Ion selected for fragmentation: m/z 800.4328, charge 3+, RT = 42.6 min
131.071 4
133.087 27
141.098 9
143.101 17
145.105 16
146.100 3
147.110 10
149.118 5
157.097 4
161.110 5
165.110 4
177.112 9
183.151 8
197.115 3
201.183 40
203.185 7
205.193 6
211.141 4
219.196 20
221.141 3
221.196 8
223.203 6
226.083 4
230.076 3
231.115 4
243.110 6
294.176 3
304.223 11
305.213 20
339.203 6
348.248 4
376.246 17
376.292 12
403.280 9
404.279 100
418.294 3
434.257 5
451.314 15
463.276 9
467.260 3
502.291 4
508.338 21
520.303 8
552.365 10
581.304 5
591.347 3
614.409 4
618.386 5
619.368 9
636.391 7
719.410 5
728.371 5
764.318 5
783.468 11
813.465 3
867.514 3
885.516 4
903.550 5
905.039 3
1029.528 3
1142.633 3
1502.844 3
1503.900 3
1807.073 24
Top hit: [iTRAQ8plex]-VPLQQNFQDNQFQGK[iTRAQ8plex]
P(correct): 0.90
Mods: an iTRAQ 8-plex tag on the N-terminus and an iTRAQ 8-plex tag on K15 | Chemical formula: C93[13C]14H167N29[15N]2O31 | Monoisotopic mass: 2398.2855 Da | Explained intensity: 35% | Backbone bonds with an ion: 6 of 14 | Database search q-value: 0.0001 | Protein: Neutrophil gelatinase-associated lipocalin (LCN2, P80188) | Taxon: Homo sapiens | Precursor neutral mass: 2398.277 Da | Order not fixed by the main ion series: P2-L3, Q4-Q11
Peak annotations: 305.213 = whole tag | 376.292 = a1 | 404.279 = b1 | 451.314 = y1 | 467.260 = PLQQ internal | 508.338 = y2 | 614.409 = b3 | 618.386 = y3-18 | 619.368 = y3-17 | 636.391 = y3 | 728.371 = PLQQNF internal | 783.468 = y4

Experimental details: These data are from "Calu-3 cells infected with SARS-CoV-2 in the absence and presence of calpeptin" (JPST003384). The analysed material came from Homo sapiens. Sample conditions: strain: Calu-3; material: cells. The proteins underwent trypsin digestion. Instrument used: TripleTOF 5600.